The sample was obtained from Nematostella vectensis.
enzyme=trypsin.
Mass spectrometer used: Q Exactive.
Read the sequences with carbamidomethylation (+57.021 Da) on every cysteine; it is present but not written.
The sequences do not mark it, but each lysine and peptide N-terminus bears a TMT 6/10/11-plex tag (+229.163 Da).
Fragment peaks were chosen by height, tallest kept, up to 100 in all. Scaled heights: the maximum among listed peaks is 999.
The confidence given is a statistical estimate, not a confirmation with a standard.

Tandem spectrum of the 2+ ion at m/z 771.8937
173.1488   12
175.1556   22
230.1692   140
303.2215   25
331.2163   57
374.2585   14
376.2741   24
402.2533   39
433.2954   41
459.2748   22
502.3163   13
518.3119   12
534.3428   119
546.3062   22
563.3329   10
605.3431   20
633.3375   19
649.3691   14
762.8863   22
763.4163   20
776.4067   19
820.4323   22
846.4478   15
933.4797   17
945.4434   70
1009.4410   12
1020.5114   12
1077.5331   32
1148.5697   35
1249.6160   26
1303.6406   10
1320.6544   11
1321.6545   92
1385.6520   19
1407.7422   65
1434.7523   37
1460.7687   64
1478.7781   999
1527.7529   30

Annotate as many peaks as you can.
- 376.2741: y1
- 433.2954: y2
- 534.3428: y3
- 649.3691: y4
- 763.4163: y5
- 331.2163: b1
- 402.2533: b2
- 459.2748: b3
- 546.3062: b4
- 633.3375: b5
- 1009.4410: b8
- 846.4478: y6-CH4SO
- 933.4797: y7-CH4SO
- 1020.5114: y8-CH4SO
- 1077.5331: y9-CH4SO
- 1148.5697: y10-CH4SO
- 945.4434: b8-CH4SO
- 303.2215: a1
- 374.2585: a2
- 518.3119: a4
- 605.3431: a5
- 762.8863: parent-H2O^2
- 230.1692: intact tag

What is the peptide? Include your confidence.
TAGSSM[Oxidation]NDTGK (almost certain, 99%)

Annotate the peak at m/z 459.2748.
You are looking at b3 at m/z 459.2748, which corresponds to the first 3 residues (TAG), charge 1+.

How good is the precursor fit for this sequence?
Calculation gives m/z 771.8953, hence an error of -2.1 ppm.